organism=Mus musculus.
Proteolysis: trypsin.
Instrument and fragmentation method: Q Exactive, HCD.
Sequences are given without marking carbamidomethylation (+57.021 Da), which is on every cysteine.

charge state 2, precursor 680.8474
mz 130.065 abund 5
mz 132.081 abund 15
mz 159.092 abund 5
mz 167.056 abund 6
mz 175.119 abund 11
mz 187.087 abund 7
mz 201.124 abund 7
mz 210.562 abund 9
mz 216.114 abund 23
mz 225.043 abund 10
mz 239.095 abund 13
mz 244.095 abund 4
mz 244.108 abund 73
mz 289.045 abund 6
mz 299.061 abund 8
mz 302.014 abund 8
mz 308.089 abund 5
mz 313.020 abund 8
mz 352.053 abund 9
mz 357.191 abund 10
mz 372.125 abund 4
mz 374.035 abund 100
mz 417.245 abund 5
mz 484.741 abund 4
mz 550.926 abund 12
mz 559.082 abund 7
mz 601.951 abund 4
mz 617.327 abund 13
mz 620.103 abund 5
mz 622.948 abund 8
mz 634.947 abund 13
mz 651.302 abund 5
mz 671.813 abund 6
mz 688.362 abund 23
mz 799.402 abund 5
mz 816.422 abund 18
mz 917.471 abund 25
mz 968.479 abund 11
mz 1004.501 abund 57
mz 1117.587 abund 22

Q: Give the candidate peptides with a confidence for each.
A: GWLSTQAAELER - confident

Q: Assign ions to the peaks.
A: {"imm(W)": 159.092, "y1": 175.119, "internal-LS": 201.124, "a2": 216.114, "b2": 244.108, "b3": 357.191, "y3": 417.245, "y5": 617.327, "y6": 688.362, "y7-NH3": 799.402, "y7": 816.422, "y8": 917.471, "y9": 1004.501, "y10": 1117.587}

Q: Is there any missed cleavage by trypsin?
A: Missed sites: 0.

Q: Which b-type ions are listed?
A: b2 and b3.

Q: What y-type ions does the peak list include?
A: y1, y3, y5, y6, y7, y8, y9 and y10.

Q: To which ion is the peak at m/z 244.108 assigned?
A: m/z 244.108 is labelled b2, which refers to the first 2 residues (GW), charge 1+.